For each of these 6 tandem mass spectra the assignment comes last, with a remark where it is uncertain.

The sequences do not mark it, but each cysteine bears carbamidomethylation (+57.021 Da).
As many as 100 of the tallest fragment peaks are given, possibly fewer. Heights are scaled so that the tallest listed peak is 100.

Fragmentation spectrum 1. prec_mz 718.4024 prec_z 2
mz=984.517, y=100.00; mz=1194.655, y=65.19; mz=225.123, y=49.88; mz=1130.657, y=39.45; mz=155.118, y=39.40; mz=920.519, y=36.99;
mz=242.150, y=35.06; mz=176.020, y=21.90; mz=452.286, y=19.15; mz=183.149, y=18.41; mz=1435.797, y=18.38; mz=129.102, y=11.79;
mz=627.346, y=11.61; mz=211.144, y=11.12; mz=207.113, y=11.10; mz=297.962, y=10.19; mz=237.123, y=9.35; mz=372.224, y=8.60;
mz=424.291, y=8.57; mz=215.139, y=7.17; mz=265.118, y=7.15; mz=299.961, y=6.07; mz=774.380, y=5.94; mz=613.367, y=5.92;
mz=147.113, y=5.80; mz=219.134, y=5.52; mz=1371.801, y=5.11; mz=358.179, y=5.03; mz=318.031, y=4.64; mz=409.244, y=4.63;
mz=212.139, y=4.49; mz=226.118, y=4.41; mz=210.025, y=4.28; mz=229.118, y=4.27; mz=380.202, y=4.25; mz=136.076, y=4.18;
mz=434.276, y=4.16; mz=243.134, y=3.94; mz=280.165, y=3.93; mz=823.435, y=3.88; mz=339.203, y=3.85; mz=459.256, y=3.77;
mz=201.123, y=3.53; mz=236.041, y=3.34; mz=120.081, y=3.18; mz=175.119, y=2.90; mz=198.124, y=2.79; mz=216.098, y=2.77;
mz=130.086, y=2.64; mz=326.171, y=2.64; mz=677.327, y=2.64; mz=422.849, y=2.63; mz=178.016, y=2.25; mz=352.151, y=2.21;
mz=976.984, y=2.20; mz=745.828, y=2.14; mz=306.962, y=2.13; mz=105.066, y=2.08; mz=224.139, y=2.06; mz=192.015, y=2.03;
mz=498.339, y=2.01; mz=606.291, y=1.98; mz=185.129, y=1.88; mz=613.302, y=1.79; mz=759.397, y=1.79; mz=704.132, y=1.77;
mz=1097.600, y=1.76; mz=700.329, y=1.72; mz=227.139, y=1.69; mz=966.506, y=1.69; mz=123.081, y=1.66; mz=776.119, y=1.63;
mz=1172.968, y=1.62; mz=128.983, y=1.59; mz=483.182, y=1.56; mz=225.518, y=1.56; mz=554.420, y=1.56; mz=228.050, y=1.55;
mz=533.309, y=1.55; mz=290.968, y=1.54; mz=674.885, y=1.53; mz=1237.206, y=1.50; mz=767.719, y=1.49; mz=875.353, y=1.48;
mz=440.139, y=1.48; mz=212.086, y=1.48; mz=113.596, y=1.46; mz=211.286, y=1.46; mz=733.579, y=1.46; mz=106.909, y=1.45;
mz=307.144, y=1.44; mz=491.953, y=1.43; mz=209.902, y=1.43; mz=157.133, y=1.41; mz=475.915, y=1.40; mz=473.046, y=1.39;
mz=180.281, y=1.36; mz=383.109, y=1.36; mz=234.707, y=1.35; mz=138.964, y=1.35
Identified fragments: none made
Putative peptide: no peptide assigned

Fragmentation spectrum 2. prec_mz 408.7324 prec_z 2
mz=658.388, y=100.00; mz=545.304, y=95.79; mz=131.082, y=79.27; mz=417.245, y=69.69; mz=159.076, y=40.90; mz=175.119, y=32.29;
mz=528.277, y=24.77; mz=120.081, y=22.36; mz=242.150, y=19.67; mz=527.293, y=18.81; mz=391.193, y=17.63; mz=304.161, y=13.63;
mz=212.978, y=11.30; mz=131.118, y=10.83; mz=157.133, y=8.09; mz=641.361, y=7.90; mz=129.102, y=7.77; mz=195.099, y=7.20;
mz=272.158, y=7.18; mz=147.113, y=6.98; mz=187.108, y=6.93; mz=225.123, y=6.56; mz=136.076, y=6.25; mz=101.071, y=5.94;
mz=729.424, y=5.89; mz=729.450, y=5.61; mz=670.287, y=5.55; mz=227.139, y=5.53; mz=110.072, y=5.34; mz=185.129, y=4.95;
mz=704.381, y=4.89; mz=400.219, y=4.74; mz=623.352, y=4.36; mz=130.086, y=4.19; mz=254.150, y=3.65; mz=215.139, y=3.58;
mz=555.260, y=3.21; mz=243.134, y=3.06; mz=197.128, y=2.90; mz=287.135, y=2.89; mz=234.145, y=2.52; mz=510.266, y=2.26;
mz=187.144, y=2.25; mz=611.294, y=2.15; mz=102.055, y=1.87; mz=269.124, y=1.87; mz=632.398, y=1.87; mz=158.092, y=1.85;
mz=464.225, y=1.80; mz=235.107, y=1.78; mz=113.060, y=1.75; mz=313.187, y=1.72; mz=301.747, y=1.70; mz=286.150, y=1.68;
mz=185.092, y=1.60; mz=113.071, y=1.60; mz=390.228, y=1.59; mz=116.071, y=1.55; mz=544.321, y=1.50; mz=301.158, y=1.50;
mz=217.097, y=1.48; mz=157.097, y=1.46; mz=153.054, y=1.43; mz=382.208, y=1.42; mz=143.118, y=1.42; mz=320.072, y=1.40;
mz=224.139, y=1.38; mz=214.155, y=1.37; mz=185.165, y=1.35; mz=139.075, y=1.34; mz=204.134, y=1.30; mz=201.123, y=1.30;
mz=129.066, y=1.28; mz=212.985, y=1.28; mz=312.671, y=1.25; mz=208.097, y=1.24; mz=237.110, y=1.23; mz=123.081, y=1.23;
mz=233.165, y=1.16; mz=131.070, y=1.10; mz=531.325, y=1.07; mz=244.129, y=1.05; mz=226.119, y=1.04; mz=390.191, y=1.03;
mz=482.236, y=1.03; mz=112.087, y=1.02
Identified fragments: 175.119 = y1; 304.161 = y2; 417.245 = y3; 545.304 = y4; 658.388 = y5; 729.424 = y6; 159.076 = b2; 272.158 = b3; 400.219 = b4; 158.092 = y1-17; 286.150 = y2-18; 287.135 = y2-17; 527.293 = y4-18; 528.277 = y4-17; 641.361 = y5-17; 254.150 = b3-18; 382.208 = b4-18; 131.082 = a2; 157.133 = int(AL-28); 185.129 = int(AL); 214.155 = int(LQ-28); 215.139 = int(LE-28); 225.123 = int(LE-18); 242.150 = int(LQ); 243.134 = int(LE); 313.187 = int(ALQ); 101.071 = imm(Q); 102.055 = imm(E); 112.087 = imm(R-17)
Putative peptide: SALQLER, very high, 99%
Modified residues: none; Elemental formula: C34H61N11O12; Monoisotopic mass: 815.4501 Da

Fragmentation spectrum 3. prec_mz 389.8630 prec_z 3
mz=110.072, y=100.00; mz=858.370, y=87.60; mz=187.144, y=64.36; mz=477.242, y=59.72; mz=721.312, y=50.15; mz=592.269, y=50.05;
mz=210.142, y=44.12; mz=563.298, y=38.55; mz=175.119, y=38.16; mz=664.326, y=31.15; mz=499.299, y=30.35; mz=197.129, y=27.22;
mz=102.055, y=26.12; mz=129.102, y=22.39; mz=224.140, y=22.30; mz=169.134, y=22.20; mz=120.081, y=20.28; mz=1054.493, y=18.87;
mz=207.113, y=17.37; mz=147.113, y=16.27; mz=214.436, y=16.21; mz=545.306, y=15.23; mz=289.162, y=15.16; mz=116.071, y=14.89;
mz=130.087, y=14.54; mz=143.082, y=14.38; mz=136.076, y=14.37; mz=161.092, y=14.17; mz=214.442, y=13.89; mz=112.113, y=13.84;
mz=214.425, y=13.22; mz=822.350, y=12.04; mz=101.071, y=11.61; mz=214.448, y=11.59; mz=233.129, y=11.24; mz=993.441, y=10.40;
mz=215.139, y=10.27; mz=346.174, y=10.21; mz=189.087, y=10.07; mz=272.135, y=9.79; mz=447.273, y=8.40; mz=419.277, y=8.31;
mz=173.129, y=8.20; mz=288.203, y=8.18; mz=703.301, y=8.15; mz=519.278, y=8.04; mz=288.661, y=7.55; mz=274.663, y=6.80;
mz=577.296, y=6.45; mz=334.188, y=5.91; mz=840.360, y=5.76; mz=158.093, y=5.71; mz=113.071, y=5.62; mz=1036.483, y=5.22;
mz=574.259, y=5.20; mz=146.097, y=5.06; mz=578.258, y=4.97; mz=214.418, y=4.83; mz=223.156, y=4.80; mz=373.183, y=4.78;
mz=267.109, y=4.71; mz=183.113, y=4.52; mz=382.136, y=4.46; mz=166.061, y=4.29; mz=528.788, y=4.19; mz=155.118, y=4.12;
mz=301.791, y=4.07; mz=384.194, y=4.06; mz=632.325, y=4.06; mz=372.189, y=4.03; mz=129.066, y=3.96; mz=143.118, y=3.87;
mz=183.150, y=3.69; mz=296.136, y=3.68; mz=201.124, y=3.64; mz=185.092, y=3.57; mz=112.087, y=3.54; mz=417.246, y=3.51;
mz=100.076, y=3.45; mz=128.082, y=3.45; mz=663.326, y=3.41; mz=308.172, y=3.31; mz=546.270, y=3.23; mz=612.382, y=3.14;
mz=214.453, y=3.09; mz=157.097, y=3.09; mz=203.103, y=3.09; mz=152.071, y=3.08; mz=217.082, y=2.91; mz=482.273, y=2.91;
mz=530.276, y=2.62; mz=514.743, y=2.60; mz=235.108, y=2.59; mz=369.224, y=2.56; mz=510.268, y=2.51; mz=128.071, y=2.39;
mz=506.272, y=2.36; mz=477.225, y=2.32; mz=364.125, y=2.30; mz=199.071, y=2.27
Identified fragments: 175.119 = y1; 289.162 = y2; 477.242 = y4; 592.269 = y5; 721.312 = y6; 858.370 = y7; 514.743 = y9(2+); 197.129 = b2; 447.273 = b4; 224.140 = b4(2+); 288.661 = b5(2+); 346.174 = b6(2+); 158.093 = y1-17; 272.135 = y2-17; 373.183 = y3-17; 574.259 = y5-18; 703.301 = y6-18; 840.360 = y7-18; 477.225 = y8-18(2+); 112.113 = a1; 169.134 = a2; 419.277 = a4; 161.092 = int(ST-28); 189.087 = int(ST); 267.109 = int(HE); 308.172 = int(GIH); 364.125 = int(HED-18); 382.136 = int(HED); 102.055 = imm(E); 110.072 = imm(H); 112.087 = imm(R-17)
Putative peptide: [+26.0157]-LGIHEDSTNR, high, 90%
Modified residues: an acetaldehyde adduct on the N-terminus; Monoisotopic mass: 1166.5680 Da

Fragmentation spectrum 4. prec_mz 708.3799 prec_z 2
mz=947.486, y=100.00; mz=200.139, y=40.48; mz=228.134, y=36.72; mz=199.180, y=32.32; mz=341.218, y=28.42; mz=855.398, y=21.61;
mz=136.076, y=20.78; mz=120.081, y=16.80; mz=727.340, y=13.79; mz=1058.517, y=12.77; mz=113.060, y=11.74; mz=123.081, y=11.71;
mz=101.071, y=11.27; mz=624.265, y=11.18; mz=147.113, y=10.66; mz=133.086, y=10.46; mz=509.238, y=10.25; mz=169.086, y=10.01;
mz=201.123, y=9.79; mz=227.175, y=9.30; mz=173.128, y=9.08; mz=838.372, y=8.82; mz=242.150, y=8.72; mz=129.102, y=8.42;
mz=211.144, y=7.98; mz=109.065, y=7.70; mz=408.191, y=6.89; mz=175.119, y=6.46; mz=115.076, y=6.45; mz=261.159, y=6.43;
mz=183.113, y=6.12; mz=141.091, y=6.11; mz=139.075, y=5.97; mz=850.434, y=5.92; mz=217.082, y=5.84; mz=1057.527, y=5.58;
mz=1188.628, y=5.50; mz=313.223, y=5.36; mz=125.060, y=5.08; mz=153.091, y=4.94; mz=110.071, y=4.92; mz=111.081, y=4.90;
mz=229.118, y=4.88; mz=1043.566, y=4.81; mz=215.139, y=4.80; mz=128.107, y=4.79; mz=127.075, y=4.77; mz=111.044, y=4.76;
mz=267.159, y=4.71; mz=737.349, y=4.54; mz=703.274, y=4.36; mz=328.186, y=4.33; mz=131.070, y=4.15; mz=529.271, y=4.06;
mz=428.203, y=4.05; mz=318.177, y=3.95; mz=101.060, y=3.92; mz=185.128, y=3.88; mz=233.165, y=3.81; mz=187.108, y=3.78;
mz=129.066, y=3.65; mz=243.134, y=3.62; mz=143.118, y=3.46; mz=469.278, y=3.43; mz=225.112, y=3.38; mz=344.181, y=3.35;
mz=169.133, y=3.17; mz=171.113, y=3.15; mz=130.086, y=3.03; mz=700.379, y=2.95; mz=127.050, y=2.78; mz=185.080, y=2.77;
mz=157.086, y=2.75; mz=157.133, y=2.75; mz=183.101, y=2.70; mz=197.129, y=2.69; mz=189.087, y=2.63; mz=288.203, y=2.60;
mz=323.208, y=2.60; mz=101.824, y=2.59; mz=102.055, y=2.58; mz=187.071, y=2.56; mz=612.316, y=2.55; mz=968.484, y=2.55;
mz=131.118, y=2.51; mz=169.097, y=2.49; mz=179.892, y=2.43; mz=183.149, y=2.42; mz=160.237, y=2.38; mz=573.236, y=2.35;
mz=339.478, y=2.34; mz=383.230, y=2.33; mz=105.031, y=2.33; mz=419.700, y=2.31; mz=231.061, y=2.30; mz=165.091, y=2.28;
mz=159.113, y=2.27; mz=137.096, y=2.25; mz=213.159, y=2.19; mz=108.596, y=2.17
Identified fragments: 147.113 = y1; 408.191 = y3; 509.238 = y4; 624.265 = y5; 737.349 = y6; 850.434 = y7; 947.486 = y8; 1188.628 = y10; 228.134 = b2; 341.218 = b3; 469.278 = b4; 129.102 = y1-18; 130.086 = y1-17; 1057.527 = y9-18; 1058.517 = y9-17; 529.271 = y9-18(2+); 323.208 = b3-18; 200.139 = a2; 313.223 = a3; 101.071 = imm(Q)
Putative peptide: NLLQPIIDTCTK, very high, 99%
Modified residues: only the fixed ones; Elemental formula: C61H106N16O20S; Monoisotopic mass: 1414.7490 Da

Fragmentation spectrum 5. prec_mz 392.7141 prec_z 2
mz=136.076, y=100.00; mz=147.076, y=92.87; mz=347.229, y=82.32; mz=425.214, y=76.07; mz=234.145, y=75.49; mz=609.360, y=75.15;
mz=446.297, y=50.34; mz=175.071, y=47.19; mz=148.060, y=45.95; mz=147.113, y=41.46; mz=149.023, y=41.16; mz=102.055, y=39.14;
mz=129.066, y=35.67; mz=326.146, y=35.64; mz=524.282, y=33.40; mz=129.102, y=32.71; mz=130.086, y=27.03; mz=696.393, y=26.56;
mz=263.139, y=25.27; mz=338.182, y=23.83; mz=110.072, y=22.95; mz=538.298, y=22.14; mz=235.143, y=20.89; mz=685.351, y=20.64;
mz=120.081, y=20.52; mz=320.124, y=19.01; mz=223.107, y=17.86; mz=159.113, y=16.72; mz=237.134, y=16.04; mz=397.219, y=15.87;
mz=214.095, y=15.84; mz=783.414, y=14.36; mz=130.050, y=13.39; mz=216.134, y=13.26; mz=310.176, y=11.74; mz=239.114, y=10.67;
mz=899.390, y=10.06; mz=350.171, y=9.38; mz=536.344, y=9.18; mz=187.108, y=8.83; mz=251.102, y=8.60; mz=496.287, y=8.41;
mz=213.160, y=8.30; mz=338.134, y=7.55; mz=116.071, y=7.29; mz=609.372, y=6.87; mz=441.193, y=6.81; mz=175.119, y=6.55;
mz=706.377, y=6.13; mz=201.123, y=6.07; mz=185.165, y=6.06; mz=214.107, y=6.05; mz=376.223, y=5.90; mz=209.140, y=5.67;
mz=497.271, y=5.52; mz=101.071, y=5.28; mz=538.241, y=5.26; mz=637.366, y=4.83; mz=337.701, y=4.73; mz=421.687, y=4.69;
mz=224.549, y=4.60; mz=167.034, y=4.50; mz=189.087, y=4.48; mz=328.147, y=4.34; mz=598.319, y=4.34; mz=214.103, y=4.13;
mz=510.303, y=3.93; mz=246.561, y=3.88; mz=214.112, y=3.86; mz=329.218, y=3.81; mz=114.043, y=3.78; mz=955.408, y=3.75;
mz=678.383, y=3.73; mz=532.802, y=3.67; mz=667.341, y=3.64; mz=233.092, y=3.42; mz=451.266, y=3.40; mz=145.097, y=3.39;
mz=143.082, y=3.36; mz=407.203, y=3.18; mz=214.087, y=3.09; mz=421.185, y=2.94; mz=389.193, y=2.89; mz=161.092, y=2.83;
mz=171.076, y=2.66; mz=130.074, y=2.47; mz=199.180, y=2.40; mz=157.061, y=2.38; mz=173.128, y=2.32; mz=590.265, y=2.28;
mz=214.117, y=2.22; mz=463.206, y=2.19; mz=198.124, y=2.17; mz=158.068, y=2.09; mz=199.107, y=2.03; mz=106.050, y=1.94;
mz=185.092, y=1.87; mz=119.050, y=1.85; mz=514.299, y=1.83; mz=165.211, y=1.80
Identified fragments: 148.060 = y1; 497.271 = y4; 598.319 = y5; 685.351 = y6; 187.108 = b2; 425.214 = b4; 524.282 = b5; 637.366 = b6; 130.050 = y1-18; 667.341 = y6-18; 407.203 = b4-18; 159.113 = a2; 397.219 = a4; 496.287 = a5; 609.372 = a6; 102.055 = imm(E); 110.072 = imm(H)
Putative peptide: VSTHVIE, high, 95%
Modified residues: none; Elemental formula: C34H57N9O12; Monoisotopic mass: 783.4127 Da
Probably mixed in: SSYVLSK [z=2] - 147.113 = y1; 175.071 = b2; 234.145 = y2; 338.134 = b3; 347.229 = y3; 446.297 = y4; 609.360 = y5; 696.393 = y6

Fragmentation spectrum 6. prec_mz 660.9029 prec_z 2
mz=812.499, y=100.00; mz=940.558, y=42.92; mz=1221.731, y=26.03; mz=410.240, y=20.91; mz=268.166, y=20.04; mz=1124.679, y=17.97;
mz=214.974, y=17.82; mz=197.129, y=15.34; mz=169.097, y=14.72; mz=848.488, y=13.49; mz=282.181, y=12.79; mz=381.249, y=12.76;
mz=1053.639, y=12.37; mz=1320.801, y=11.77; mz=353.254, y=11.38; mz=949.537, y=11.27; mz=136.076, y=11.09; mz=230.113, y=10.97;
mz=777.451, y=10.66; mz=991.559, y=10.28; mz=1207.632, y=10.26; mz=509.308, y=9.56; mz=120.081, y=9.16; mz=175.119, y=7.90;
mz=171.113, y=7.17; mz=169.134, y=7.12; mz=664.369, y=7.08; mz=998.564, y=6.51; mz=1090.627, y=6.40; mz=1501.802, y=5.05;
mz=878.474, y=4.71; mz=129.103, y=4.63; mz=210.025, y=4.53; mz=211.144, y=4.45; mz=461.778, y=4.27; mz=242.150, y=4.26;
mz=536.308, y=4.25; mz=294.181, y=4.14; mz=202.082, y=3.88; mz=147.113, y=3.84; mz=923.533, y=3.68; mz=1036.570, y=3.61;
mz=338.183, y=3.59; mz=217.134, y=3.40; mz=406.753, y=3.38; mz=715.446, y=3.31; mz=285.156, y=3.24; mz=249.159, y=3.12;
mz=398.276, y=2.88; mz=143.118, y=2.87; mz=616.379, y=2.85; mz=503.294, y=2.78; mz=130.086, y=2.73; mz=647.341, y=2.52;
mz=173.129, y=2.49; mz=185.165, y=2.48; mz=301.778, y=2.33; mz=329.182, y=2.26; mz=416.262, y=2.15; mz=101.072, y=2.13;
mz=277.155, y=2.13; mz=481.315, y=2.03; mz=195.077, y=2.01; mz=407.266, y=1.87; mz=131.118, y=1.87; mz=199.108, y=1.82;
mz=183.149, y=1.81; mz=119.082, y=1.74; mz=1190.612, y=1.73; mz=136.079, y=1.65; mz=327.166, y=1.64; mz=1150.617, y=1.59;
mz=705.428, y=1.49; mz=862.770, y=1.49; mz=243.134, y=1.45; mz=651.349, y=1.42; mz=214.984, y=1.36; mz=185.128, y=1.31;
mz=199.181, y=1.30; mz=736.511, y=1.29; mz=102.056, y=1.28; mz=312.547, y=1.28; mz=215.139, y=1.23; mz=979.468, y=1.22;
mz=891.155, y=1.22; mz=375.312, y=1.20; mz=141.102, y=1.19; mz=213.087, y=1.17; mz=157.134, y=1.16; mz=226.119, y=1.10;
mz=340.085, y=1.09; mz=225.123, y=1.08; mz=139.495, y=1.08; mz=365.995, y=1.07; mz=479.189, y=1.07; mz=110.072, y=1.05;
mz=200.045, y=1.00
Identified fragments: 175.119 = y1; 416.262 = y4; 503.294 = y5; 616.379 = y6; 715.446 = y7; 812.499 = y8; 406.753 = y8(2+); 940.558 = y9; 1053.639 = y10; 1124.679 = y11; 1221.731 = y12; 197.129 = b2; 268.166 = b3; 381.249 = b4; 509.308 = b5; 705.428 = b7; 923.533 = y9-17; 461.778 = y9-18(2+); 169.134 = a2; 353.254 = a4; 481.315 = a5; 1320.801 = precursor; 141.102 = int(PA-28); 143.118 = int(GL-28); 157.134 = int(AI-28); 169.097 = int(PA); 171.113 = int(GL); 185.128 = int(AI); 226.119 = int(QP); 242.150 = int(IQ); 282.181 = int(PAI); 329.182 = int(SGLA); 410.240 = int(PAIQ); 101.072 = imm(Q)
Putative peptide: VPAIQPVLSGLAR, very high, 99%
Modified residues: none; Elemental formula: C60H105N17O16; Monoisotopic mass: 1319.7925 Da

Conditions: Organism(s): Homo sapiens. The protease used was trypsin. Measurements were performed with Q Exactive HF as the instrument. Charge deconvolution was applied to those fragments whose charge was readable.